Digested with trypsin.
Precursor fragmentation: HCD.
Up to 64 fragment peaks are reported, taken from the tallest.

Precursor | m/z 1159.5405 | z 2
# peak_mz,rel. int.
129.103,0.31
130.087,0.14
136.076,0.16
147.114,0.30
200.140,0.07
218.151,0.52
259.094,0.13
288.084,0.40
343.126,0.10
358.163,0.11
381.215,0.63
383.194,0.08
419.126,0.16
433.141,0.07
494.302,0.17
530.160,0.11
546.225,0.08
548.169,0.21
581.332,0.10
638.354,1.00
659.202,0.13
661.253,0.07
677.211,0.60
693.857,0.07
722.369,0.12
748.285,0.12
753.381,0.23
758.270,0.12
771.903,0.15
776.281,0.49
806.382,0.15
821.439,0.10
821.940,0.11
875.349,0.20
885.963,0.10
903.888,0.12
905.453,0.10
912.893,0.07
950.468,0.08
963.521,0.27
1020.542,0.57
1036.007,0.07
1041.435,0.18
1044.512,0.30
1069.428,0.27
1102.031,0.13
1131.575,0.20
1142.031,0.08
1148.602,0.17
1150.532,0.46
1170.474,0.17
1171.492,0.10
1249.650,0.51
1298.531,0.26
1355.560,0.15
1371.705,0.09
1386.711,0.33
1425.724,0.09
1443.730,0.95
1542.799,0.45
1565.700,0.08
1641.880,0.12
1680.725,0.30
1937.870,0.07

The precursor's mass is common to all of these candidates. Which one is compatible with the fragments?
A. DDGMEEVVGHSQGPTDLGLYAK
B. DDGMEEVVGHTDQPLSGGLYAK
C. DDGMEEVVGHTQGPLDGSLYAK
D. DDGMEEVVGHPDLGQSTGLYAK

It's C: DDGMEEVVGHTQGPLDGSLYAK. Tally of matched b and y ions: 26 for A, 28 for B, 36 for C and 26 for D.

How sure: 99%
Ions assigned: 129.103 [y1-H2O], 130.087 [y1-NH3], 136.076 [Y immonium], 147.114 [y1], 200.140 [y2-H2O], 218.151 [y2], 259.094 [int EE], 288.084 [b3], 358.163 [int EEV], 381.215 [y3], 383.194 [int GPLD], 419.126 [b4], 433.141 [int DGME], 494.302 [y4], 530.160 [b5-H2O], 548.169 [b5], 581.332 [y5], 638.354 [y6], 659.202 [b6-H2O], 677.211 [b6], 693.857 [y13++], 722.369 [y14++], 748.285 [a7], 753.381 [y7], 758.270 [b7-H2O], 771.903 [y15++], 776.281 [b7], 821.439 [y16++], 821.940 [y16++ isotope], 875.349 [b8], 885.963 [y17++], 903.888 [b18-H2O++], 912.893 [b18++], 963.521 [y9], 1020.542 [y10], 1036.007 [y20-NH3++], 1041.435 [a10], 1044.512 [y20++], 1069.428 [b10], 1102.031 [y21++], 1131.575 [y11-NH3], 1148.602 [y11], 1150.532 [precursor-H2O++], 1170.474 [b11], 1249.650 [y12], 1298.531 [b12], 1355.560 [b13], 1386.711 [y13], 1425.724 [y14-H2O], 1443.730 [y14], 1542.799 [y15], 1565.700 [b15], 1641.880 [y16], 1680.725 [b16], 1937.870 [b19]